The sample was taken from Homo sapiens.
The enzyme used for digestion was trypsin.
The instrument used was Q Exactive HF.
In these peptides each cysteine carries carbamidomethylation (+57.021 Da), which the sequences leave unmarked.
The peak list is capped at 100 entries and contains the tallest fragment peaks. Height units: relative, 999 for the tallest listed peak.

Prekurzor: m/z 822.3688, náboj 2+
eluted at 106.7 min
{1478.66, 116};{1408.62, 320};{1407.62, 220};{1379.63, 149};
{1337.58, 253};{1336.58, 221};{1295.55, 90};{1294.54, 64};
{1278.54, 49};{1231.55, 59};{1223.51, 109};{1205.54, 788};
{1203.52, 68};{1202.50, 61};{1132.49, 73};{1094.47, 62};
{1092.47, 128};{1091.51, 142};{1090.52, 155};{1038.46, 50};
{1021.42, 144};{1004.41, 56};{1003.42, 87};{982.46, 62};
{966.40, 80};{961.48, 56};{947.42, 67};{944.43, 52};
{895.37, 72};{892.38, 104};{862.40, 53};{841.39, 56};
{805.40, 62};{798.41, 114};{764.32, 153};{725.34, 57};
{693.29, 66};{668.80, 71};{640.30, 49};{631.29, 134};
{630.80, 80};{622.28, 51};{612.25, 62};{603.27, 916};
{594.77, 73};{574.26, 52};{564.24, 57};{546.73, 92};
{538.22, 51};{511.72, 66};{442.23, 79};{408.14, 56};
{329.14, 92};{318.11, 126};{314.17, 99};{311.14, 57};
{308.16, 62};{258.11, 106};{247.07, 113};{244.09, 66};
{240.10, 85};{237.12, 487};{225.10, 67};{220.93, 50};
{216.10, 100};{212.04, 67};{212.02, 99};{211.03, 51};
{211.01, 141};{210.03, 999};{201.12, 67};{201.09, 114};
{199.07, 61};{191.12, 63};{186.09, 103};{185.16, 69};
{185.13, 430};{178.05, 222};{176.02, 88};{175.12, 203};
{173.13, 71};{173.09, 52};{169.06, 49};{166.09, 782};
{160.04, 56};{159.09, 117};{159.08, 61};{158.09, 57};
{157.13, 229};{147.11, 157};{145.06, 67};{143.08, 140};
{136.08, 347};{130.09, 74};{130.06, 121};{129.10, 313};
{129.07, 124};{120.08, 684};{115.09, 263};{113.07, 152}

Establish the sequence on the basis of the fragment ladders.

The precursor appears at m/z 822.3688 with charge 2+; its neutral mass is 1642.723 Da.

The y series is read from the C-terminus and starts from water plus a proton (19.018):
y1 166.09: +147.07 = F
y2 237.12: +71.03 = A
y3 308.16: +71.04 = A
Subtract the last y ion from the whole peptide (MH+): 1335.57 = a gap that this step does not resolve

b ions read from the N-terminal end; the starting point is a proton (1.007):
b2 185.13: +184.12 = a gap (could be A + L/I, in either order)
b3 314.17: +129.04 = E
b4 442.23: +128.06 = Q
b(n) 798.41: +356.18 = a gap that this step does not resolve
b(n) 961.48: +163.07 = Y
b(n) 1090.52: +129.04 = E
b(n) 1205.54: +115.02 = D
b(n) 1336.58: +131.04 = M
b(n) 1407.62: +71.04 = A
b(n) 1478.66: +71.04 = A
MH+ minus water minus the last b ion: 147.06 = F

Partial sequence: [184.12]EQ[356.18]YEDMAAF.

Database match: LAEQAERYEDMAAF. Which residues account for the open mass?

The gap of 184.12 is LA, calculated 184.121.
The gap of 356.18 is AER, calculated 356.181.
Its calculated mass is 1642.730 Da, and the precursor gives 1642.723.

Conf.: secure, 99%
Peak identities: 166.09 (y1) | 237.12 (y2) | 308.16 (y3) | 185.13 (b2) | 314.17 (b3) | 442.23 (b4) | 798.41 (b7) | 961.48 (b8) | 1090.52 (b9) | 1205.54 (b10) | 603.27 (b10++) | 1336.58 (b11) | 668.80 (b11++) | 1407.62 (b12) | 1478.66 (b13) | 157.13 (a2) | 1379.63 (a12) | 115.09 (internal AA-CO) | 143.08 (internal AA) | 173.09 (internal AE-CO) | 201.09 (internal AE) | 240.10 (internal EQ-H2O) | 247.07 (internal DM) | 258.11 (internal EQ) | 311.14 (internal AEQ-H2O) | 318.11 (internal DMA) | 329.14 (internal AEQ) | 408.14 (internal YED) | 564.24 (internal RYED) | 120.08 (F immonium) | 136.08 (Y immonium) | 1337.58 (b11 13C) | 1408.62 (b12 13C)